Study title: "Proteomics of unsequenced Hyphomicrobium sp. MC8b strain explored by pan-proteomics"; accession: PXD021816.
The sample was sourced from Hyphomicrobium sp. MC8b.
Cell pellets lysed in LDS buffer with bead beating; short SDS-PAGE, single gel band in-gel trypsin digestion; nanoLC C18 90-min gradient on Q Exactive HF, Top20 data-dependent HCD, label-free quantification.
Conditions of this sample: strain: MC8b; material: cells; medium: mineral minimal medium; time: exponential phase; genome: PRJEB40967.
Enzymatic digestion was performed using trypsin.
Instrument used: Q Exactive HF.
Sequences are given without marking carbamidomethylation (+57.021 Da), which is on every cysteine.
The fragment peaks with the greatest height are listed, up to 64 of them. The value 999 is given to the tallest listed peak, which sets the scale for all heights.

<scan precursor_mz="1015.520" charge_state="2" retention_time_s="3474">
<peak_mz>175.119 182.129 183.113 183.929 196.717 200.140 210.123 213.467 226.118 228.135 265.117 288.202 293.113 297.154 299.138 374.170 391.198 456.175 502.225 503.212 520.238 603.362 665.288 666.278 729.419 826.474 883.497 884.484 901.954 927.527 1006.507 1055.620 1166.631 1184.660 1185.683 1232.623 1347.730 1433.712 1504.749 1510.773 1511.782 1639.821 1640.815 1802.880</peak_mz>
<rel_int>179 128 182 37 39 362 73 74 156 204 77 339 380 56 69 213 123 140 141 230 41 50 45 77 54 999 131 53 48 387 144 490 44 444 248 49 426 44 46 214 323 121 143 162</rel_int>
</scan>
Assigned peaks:
y1	175.119
y2	288.202
y7	729.419
y8	826.474
y9	927.527
y10	1055.620
y11	1184.660
y12	1347.730
y13	1510.773
y14	1639.821
y15	1802.880
y15^2	901.954
b2	228.135
b3	391.198
b4	520.238
y11-18	1166.631
b2-18	210.123
b3-17	374.170
b4-18	502.225
b4-17	503.212
b5-18	665.288
b5-17	666.278
a2	200.140
parent-18^2	1006.507
int. PGA	226.118
int. YE-28	265.117
int. YE	293.113
int. YEY	456.175
y13 isotope	1511.782
y14 isotope	1640.815
Call: QVYEYYEKTPGALAELR
Estimated confidence: 99%
Molecular formula: C93H140N22O29
Calculated mass: 2029.0157 Da
Cleavages seen: 11 of 16
Precursor neutral mass: 2029.025 Da